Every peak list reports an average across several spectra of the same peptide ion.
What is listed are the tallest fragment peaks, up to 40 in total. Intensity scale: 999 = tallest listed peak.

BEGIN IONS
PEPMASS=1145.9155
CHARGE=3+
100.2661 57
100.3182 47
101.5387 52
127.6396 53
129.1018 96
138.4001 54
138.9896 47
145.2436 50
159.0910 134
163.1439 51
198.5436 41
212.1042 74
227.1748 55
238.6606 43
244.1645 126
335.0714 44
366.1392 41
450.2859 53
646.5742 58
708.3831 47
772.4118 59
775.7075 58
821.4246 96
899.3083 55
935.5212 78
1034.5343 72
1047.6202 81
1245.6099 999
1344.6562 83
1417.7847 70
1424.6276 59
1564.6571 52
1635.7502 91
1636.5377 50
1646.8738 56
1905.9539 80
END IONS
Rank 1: LSKYSELLLSELGQGTADWVPNFDGTLQEPK, probability 90%
From protein: DNA topoisomerase 4 subunit A (parC, P0AFI2)
Residues: 125-155
Protein's organism: Escherichia coli
Assignments: 129.1018: y1-H2O; 159.0910: imm W; 212.1042: int. PN; 227.1748: int. LL; 244.1645: y2; 708.3831: b6; 772.4118: y7; 821.4246: b7; 1034.5343: y9; 1047.6202: b9; 1245.6099: y11; 1344.6562: y12; 1905.9539: b18

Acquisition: The sample was obtained from Escherichia coli. Fragment ions were generated by HCD.